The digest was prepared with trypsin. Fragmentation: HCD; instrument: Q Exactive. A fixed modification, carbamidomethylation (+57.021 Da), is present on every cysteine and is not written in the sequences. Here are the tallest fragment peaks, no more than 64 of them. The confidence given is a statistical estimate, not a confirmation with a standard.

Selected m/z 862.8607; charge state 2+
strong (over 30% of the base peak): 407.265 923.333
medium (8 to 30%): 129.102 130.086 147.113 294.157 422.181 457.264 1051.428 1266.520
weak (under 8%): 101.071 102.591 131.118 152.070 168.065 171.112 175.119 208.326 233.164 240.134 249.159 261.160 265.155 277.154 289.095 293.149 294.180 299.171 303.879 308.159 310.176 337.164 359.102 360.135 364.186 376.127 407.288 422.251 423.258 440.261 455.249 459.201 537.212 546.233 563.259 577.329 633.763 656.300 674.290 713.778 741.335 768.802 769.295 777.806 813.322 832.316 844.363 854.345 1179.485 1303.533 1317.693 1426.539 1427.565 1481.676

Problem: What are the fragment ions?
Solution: y1 +R 175.119, y3 +SC 422.181, y4 +D 537.212, y7 +PCE 923.333, y8 +K 1051.428, y9 +Q 1179.485, y10 +S 1266.520, y10(2+) 633.763, y11 +C 1426.539, y11(2+) 713.778, y12(2+) +Q 777.806, y13(2+) +A 813.322, b2 +VA 171.112, b3 +Q 299.171, b4 +C 459.201, b5 +S 546.233, b6 +Q 674.290, b11 1303.533, y12-18(2+) 768.802, y12-17(2+) 769.295, parent-17(2+) 854.345, int(AQC) 360.135, int(QCS) 376.127, Q immonium 101.071

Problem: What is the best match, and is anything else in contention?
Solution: VAQCSQKPCEDSCR
Certainty: firm

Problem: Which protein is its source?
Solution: von Willebrand factor (VWF, P04275), residues 2465 to 2478.